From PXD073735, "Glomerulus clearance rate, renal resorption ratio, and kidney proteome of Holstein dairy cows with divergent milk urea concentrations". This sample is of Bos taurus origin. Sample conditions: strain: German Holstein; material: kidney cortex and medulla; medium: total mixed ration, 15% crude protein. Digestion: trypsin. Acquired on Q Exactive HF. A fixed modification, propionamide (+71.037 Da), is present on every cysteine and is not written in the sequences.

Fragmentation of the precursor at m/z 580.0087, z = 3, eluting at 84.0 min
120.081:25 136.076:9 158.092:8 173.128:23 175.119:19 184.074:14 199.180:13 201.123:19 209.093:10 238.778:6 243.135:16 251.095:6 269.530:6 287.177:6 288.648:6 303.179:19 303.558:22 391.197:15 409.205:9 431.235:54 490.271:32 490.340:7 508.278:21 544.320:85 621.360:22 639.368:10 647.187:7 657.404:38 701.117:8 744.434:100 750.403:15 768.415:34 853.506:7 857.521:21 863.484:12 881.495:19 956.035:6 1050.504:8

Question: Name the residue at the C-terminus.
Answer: It is arginine (R).

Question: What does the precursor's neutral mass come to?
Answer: 1737.004 Da, the result of (m/z minus 1.00728) times 3.

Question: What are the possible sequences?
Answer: EPLSVLEILSLIQQR [99%]

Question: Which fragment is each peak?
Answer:
y1-NH3+ 158.092
LS-CO internal 173.128
y1+ 175.119
LS internal 201.123
b2-H2O+ 209.093
LE internal 243.135
y2+ 303.179
b4-H2O+ 409.205
y3+ 431.235
b5-H2O+ 508.278
y4+ 544.320
b6-H2O+ 621.360
b6+ 639.368
y5+ 657.404
y6+ 744.434
b7-H2O+ 750.403
b7+ 768.415
a8+ 853.506
y7+ 857.521
b8-H2O+ 863.484
b8+ 881.495